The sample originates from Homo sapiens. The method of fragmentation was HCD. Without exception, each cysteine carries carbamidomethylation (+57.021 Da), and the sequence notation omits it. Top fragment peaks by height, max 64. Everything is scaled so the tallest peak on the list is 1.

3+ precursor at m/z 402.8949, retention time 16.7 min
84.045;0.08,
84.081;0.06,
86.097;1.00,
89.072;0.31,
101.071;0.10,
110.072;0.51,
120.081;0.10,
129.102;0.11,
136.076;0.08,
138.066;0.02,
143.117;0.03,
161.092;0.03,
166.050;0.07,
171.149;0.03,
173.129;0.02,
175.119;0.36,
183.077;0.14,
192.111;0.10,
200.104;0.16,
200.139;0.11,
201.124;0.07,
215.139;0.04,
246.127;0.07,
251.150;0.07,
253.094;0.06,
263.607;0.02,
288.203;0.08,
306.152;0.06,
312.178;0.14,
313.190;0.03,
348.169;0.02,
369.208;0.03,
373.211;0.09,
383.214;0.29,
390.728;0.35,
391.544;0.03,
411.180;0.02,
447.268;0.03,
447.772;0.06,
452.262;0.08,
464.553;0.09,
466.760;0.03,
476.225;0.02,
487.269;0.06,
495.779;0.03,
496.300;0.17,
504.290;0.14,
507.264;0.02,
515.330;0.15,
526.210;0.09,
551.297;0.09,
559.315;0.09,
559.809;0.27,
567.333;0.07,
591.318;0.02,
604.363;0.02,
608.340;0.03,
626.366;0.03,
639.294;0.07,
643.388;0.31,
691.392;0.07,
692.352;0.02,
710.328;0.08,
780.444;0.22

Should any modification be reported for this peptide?
None.

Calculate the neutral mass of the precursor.
Multiplying (m/z − 1.00728) by 3 gives a neutral mass of 1205.663 Da.

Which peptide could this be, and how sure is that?
AQNLHQNLIR [0.99]

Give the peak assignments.
86.097 → immonium L/I
110.072 → immonium H
175.119 → y1
390.728 → y6(2+)
643.388 → y5
559.809 → y9-NH3(2+)
780.444 → y6
200.104 → b2
515.330 → y4
183.077 → b2-NH3
504.290 → y8(2+)
101.071 → immonium Q
84.045 → immonium Q-NH3
288.203 → y2
251.150 → int. LH
495.779 → y8-NH3(2+)
447.268 → y7(2+)
626.366 → y5-NH3
692.352 → b6

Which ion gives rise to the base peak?
m/z 86.097: immonium L/I, the immonium ion of leucine or isoleucine.

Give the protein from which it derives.
Integrin-linked kinase-associated serine/threonine phosphatase 2C (ILKAP, Q9H0C8), residues 164 to 173.